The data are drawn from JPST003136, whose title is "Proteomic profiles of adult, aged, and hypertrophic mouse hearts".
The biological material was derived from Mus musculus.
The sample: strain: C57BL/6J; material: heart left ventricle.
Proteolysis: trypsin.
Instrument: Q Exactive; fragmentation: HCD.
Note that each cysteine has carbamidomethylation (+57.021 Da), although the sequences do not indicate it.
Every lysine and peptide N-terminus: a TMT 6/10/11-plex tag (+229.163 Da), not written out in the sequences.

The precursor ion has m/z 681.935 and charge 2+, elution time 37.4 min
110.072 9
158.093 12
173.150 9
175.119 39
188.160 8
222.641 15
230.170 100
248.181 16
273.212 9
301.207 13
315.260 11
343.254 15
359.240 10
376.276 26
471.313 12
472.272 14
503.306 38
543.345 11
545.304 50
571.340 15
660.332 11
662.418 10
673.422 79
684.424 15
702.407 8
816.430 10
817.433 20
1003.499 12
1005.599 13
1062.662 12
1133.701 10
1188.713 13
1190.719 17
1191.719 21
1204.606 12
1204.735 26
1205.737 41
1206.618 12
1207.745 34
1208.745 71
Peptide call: AGNVIFRK
Estimated confidence: very high
Alternatives: none in contention
Intensity explained: 35% | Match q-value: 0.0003 | Neutral mass: 1361.855 Da | Residues the ladder does not order: G2-N3, F6-R7
Assigned peaks: y1 = 376.276, y7 = 1062.662, b1 = 301.207, b3 = 472.272, b4 = 571.340, b5 = 684.424, y3-NH3 = 662.418, a1 = 273.212, a4 = 543.345, precursor-NH3++ = 673.422, whole tag = 230.170